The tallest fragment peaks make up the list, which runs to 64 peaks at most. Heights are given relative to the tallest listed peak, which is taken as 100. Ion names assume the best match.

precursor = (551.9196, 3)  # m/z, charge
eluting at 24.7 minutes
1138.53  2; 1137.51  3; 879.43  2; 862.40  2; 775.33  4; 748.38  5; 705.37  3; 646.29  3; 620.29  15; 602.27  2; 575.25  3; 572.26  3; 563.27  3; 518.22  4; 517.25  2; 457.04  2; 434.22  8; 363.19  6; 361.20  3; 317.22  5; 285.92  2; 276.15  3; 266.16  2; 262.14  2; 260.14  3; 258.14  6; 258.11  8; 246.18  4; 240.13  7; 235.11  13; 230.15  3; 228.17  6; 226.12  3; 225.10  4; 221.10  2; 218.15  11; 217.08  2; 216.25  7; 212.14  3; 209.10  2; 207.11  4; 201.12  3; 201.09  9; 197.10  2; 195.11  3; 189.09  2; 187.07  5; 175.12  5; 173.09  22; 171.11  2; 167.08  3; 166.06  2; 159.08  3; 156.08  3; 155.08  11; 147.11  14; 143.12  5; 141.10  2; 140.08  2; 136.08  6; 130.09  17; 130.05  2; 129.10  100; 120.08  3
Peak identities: 147.11: y1, 276.15: y2, 363.19: y3, 434.22: y4, 563.27: y5, 620.29: y6, 748.38: y7, 879.43: y8, 1137.51: y10, 201.09: b2, 258.11: b3, 646.29: b6, 775.33: b7, 129.10: y1-H2O, 130.09: y1-NH3, 258.14: y2-H2O, 209.10: y4-NH3(2+), 862.40: y8-NH3, 173.09: a2, 518.22: internal-MKEE
Leading candidate: AEGMKEEMKGEASEK
Assignment confidence: 99%
Formula: C66H112N18O27S2
Precursor error: -1.0 ppm
Explained intensity: 58%
Bond coverage: 12 of 14
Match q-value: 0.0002
Neutral mass: 1652.737 Da

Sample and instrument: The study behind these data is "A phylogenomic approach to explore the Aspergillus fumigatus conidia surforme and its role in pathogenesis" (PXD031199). Trypsin shaving of 1e9 conidia for 5 min at 37 C, filtered, acidified, dried; nanoLC (C18, 90 min gradient) on Q Exactive HF, Top15 DDA, positive mode. Experimental condition: material: conidial surface peptides (trypsin shaving); medium: potato dextrose agar. Digestion protease: trypsin. Note that the instrument was Q Exactive HF.